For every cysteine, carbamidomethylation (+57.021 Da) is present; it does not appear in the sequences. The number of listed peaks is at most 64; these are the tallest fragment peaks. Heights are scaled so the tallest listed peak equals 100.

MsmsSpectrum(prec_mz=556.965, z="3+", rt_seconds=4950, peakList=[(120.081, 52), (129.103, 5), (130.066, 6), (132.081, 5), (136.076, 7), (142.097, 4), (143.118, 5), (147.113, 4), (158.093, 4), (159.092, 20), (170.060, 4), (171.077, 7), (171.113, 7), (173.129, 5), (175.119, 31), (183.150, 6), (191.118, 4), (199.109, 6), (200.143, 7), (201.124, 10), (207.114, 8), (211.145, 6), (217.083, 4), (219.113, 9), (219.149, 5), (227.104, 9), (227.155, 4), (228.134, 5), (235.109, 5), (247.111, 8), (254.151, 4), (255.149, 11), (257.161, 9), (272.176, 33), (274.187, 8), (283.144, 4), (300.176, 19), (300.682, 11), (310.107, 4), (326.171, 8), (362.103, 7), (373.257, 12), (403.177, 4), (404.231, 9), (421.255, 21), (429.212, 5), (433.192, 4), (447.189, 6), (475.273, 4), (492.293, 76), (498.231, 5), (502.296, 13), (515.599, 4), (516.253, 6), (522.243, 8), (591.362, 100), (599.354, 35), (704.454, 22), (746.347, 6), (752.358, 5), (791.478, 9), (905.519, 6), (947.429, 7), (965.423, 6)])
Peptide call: WIESFTNSLVAFVR (prob. 0.99)
PTMs: none | Elemental formula: C79H117N19O21 | Explained intensity: 61% | Backbone bonds with an ion: 8 of 13 | Precursor neutral mass: 1667.873 Da
Labelled peaks:
120.081	imm F
143.118	internal-VA-CO
158.093	y(1)-NH3
159.092	imm W
171.113	internal-VA
173.129	internal-SL-CO
175.119	y(1)
191.118	internal-AF-CO
201.124	internal-SL
207.114	internal-SF-CO
217.083	internal-ES
219.113	internal-AF
235.109	internal-SF
257.161	y(2)-NH3
272.176	a(2)
274.187	y(2)
404.231	y(3)-NH3
421.255	y(3)
429.212	b(3)
492.293	y(4)
498.231	b(4)-H2O
591.362	y(5)
746.347	b(6)-H2O
791.478	y(7)
905.519	y(8)
947.429	b(8)-H2O

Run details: Protein digestion was performed with trypsin. The fragmentation method was HCD.